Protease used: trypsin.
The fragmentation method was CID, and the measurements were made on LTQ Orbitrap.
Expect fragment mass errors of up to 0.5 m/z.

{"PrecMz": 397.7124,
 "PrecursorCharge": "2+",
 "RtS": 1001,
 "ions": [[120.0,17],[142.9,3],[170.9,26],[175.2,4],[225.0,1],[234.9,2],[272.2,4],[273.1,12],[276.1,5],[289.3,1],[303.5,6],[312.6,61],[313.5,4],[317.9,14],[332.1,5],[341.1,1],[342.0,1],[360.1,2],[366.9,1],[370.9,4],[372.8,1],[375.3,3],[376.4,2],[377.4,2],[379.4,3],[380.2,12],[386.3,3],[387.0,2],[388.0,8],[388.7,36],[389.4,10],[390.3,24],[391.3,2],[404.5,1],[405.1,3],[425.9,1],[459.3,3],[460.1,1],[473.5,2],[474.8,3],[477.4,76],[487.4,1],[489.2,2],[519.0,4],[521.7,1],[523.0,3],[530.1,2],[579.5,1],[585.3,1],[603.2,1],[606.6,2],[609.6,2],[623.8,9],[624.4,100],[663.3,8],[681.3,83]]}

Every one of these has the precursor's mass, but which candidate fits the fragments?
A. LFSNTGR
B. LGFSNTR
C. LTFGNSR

Answer: B
Matches among the b and y ions: 3 for A, 12 for B and 4 for C.

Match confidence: very high
Identified fragments: {"120.0": "immonium F", "170.9": "b2", "175.2": "y1", "276.1": "y2", "312.6": "y5++", "317.9": "b3", "388.7": "precursor-H2O++", "390.3": "y3", "391.3": "y3 13C", "405.1": "b4", "459.3": "y4-H2O", "477.4": "y4", "519.0": "b5", "624.4": "y5", "663.3": "y6-H2O", "681.3": "y6"}